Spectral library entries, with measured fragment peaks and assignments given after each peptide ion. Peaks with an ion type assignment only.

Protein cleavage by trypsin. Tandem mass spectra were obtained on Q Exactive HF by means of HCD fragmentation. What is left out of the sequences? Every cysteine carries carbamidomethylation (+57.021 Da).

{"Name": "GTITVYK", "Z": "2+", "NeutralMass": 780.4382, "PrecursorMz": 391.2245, "MZ": [129.102,130.087,131.081,136.075,141.066,147.113,159.077,173.129,187.145,197.128,201.123,215.139,254.149,292.165,296.197,310.176,312.191,314.206,355.198,364.187,382.219,409.246,454.268,510.293,605.369,623.377], "intensity": [100,22,31,21,3,36,22,8,14,9,12,12,10,10,14,60,4,2,2,2,9,18,2,69,3,54], "label": ["y(1)-H2O","y(1)-NH3","a(2)","immonium Y","b(2)-H2O","y(1)","b(2)","internal TV-CO","internal TI-CO","internal TI-H2O","internal TV","internal TI","b(3)-H2O","y(2)-H2O","internal ITV-H2O","y(2)","y(5)++","internal ITV","b(4)-H2O","internal TVY","precursor-H2O++","y(3)","b(5)-H2O","y(4)","y(5)-H2O","y(5)"]}
Reliability: very strong

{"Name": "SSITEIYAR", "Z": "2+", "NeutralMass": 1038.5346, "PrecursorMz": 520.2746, "MZ": [136.076,147.076,157.060,175.072,175.119,187.145,197.128,215.139,231.098,246.157,270.145,326.171,344.183,371.194,389.203,392.190,409.220,424.234,500.237,522.304,651.347,734.390,752.394,865.477], "intensity": [2,16,3,17,12,3,2,8,8,7,25,2,4,3,4,2,24,2,2,34,41,2,100,19], "label": ["immonium Y","a(2)","b(2)-H2O","b(2)","y(1)","internal IT-CO","internal IT-H2O","internal IT","internal TE","y(2)","b(3)-H2O","internal ITE-H2O","internal ITE","b(4)-H2O","b(4)","y(3)-NH3","y(3)","y(7)-H2O++","b(5)-H2O","y(4)","y(5)","y(6)-H2O","y(6)","y(7)"]}
Reliability: very strong

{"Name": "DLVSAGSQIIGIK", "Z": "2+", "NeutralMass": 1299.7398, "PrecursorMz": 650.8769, "MZ": [129.103,130.086,131.081,143.118,147.113,159.076,159.113,169.097,171.113,187.108,201.123,229.118,300.191,310.175,317.218,328.186,371.232,386.202,397.207,415.216,430.303,443.767,468.245,543.387,671.448,758.482,815.498,886.534,955.555,973.567,1072.638], "intensity": [2,4,2,4,9,1,2,2,2,9,71,100,1,1,16,22,1,4,8,5,12,1,5,4,2,8,47,26,2,82,14], "label": ["y(1)-H2O","y(1)-NH3","internal SA-CO","internal IG-CO","y(1)","internal SA","internal VS-CO","internal VS-H2O","internal IG","internal VS","a(2)","b(2)","a(3)","b(3)-H2O","y(3)","b(3)","y(7)-NH3++","internal GSQI","b(4)-H2O","b(4)","y(4)","y(9)++","b(5)-H2O","y(5)","y(6)","y(7)","y(8)","y(9)","y(10)-H2O","y(10)","y(11)"]}
Reliability: very strong

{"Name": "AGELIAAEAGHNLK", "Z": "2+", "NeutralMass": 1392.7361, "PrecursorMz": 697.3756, "MZ": [101.071,102.055,129.066,129.102,130.086,147.113,187.071,199.180,227.174,230.114,243.132,256.167,258.109,300.155,329.147,343.197,353.181,371.192,374.238,413.238,456.281,466.267,484.279,511.297,512.279,527.321,555.312,568.322,626.349,639.355,750.388,768.400,839.436,892.458,893.450,910.475,1023.558,1136.645], "intensity": [2,3,13,7,5,10,2,6,2,3,12,2,56,12,2,18,2,67,7,2,17,3,14,6,7,3,8,11,2,20,3,19,41,3,3,100,37,2], "label": ["a(2)","immonium E","b(2)","y(1)-H2O","y(1)-NH3","y(1)","internal GE","internal LI-CO","internal LI","a(3)","internal EL","internal IAA","b(3)","internal GEL","internal AEAG","a(4)","b(4)-H2O","b(4)","y(3)","internal GELI","a(5)","b(5)-H2O","b(5)","y(4)","y(10)++","a(6)","b(6)","y(5)","b(7)","y(6)","y(7)-H2O","y(7)","y(8)","y(9)-H2O","y(9)-NH3","y(9)","y(10)","y(11)"]}
Reliability: very strong

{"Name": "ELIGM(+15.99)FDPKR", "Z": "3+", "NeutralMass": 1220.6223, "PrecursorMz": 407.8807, "MZ": [102.055,120.081,175.119,200.637,215.140,225.124,243.134,318.147,331.686,373.203,400.267,401.715,405.203,433.713,458.257,467.162,490.260,515.295,662.363,802.416], "intensity": [10,68,55,57,54,9,7,6,10,8,100,57,11,80,9,8,18,19,41,8], "label": ["a(1)","immonium F","y(1)","y(3)++","a(2)","b(2)-H2O","b(2)","internal IGM(+15.99)","y(5)++","y(6)-CH4SO++","y(3)","y(7)-CH4SO++","y(6)++","y(7)++","y(8)-CH4SO++","internal GM(+15.99)FD","y(8)++","y(4)","y(5)","y(7)-CH4SO"]}
Reliability: very strong